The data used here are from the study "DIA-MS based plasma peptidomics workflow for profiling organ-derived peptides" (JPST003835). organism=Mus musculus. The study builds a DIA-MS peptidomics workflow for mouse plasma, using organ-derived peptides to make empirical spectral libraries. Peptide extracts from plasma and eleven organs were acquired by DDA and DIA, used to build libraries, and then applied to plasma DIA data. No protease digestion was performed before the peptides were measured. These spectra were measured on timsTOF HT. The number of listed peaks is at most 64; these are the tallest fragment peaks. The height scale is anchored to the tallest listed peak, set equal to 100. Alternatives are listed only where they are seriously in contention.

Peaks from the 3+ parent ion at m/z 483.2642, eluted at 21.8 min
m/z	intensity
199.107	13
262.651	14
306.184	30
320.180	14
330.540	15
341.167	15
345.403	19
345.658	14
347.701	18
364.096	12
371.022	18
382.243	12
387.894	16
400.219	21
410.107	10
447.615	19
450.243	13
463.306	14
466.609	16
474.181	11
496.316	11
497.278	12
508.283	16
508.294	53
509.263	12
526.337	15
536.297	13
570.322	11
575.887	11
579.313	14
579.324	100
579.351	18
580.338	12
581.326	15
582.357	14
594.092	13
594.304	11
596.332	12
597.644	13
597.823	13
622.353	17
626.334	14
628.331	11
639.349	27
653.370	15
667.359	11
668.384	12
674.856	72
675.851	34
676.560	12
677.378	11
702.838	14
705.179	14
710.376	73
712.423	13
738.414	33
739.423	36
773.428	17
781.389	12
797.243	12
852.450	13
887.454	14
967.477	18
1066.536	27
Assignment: VPGKVDAAMAGRIY - high, 99%
Modifications: none
Molecular formula: C64H106N18O18S
Calculated mass: 1446.7653 Da
Precursor mass error: +3.8 ppm
Share of listed intensity explained: 39%
Bonds covered: 10 of 13
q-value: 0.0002
Protein: Vitronectin (Vtn, P29788)
Position in protein: 341-354
Neutral mass: 1446.771 Da
Peak identities:
b4	382.24
int(GKVD)	400.22
y13 3+	450.24
b5-H2O	463.31
y4	508.28
b6-NH3	579.31
y5	579.32
b6	596.33
y11 2+	597.82
y12 2+	626.33
y13 2+	674.86
y6	710.38
b8	738.41
y7	781.39
y8	852.45
y9	967.48
y10	1066.54